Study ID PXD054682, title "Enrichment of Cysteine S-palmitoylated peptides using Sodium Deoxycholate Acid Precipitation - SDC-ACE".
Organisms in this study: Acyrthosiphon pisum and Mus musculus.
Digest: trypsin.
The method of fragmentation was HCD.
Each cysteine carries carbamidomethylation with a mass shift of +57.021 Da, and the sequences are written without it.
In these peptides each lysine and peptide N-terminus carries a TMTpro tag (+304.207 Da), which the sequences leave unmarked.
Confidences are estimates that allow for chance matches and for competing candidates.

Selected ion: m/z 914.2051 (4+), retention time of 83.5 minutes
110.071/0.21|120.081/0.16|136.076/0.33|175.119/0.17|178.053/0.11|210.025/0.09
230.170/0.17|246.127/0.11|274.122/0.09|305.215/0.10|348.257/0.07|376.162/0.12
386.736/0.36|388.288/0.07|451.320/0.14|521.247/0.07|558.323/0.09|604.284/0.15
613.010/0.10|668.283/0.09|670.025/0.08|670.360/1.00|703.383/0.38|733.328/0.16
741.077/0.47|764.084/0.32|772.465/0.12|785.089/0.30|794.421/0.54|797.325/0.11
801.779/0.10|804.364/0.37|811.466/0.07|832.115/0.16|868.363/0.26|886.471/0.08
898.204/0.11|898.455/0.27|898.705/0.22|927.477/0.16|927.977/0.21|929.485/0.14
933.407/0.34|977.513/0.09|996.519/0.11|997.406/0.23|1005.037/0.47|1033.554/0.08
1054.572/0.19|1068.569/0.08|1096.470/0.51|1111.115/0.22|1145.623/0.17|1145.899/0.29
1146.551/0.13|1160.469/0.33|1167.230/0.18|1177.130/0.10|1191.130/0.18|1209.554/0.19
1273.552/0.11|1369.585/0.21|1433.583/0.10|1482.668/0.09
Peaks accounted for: 175.119 is y1 +R; 521.247 is y3 +QW(diox); 668.283 is y4 +M(ox); 797.325 is y5 +E; 868.363 is y6 +A; 997.406 is y7 +E; 1160.469 is y8 +Y; 1273.552 is y9 +I; 1433.583 is y10 +C; 772.465 is b4; 386.736 is b4^2+; 558.323 is b7^2+ +ITE; 613.010 is b10^3+ +CKE; 1005.037 is b12^2+ +GD; 670.360 is b12^3+; 1054.572 is b13^2+ +V; 703.383 is b13^3+; 1111.115 is b14^2+ +L; 741.077 is b14^3+; 1191.130 is b15^2+ +C; 794.421 is b15^3+; 832.115 is b16^3+ +I; 886.471 is b17^3+ +Y; 929.485 is b18^3+ +E; 376.162 is y2-NH3; 604.284 is y4-CH4SO; 733.328 is y5-CH4SO; 804.364 is y6-CH4SO; 933.407 is y7-CH4SO; 1096.470 is y8-CH4SO; 1209.554 is y9-CH4SO; 1369.585 is y10-CH4SO; 1482.668 is y11-CH4SO; 996.519 is b12-NH3^2+; 898.204 is precursor-CH4SO^4+; 246.127 is LC-CO internal; 274.122 is LC internal; 136.076 is imm(Y); 305.215 is cleaved tag; 898.455 is precursor-CH4SO^4+ iso1; 898.705 is precursor-CH4SO^4+ iso2
Putative IDs:
  RVPDITECKEGDVLCIYEAEM(ox)QW(diox)R 0.90
Modified residues: oxidation on M21 and dioxidation on W23
Elemental formula: C144[13C]14H251N37[15N]4O51S3
Theoretical neutral mass: 3652.7821 Da
Explained intensity: 74%
Bonds covered: 14 of 23
From protein: NADH dehydrogenase [ubiquinone] 1 beta subcomplex subunit 10 (Ndufb10, Q9DCS9)
Organism: Mus musculus
Order not shown by the fragments: R1-D4, I5-E7, C8-E10, G11-D12, Q22-W23